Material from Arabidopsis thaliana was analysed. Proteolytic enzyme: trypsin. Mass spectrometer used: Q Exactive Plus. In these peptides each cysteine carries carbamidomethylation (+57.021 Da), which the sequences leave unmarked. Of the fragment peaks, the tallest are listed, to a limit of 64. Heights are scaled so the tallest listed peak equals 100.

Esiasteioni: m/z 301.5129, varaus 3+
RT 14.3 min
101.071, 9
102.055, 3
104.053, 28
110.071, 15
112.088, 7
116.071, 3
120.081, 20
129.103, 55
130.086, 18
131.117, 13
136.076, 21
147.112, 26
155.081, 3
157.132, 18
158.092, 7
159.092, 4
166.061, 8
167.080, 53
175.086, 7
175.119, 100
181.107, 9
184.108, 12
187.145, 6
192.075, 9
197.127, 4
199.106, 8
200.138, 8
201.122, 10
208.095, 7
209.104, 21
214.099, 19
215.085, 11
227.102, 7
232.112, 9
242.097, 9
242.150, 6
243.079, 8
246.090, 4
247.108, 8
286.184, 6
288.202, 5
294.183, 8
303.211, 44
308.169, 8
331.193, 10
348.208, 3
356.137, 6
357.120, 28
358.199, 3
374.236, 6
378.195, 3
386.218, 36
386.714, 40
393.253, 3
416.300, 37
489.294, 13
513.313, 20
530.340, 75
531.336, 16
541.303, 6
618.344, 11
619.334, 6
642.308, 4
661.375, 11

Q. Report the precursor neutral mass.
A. 901.517 Da, which is the difference m/z − 1.00728 multiplied by 3.

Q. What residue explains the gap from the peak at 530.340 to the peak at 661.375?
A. Taking the difference yields 131.035, in agreement with methionine (M), residue mass 131.040.

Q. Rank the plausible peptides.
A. IQMNLKR (secure)

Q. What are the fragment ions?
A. 101.07 [imm Q], 104.05 [imm M], 112.09 [imm R-17], 158.09 [y1-17], 175.12 [y1], 200.14 [y3-17^2], 242.15 [b2], 286.18 [y2-17], 303.21 [y2], 331.19 [y5^2], 386.71 [y6-17^2], 416.30 [y3], 513.31 [y4-17], 530.34 [y4], 661.38 [y5]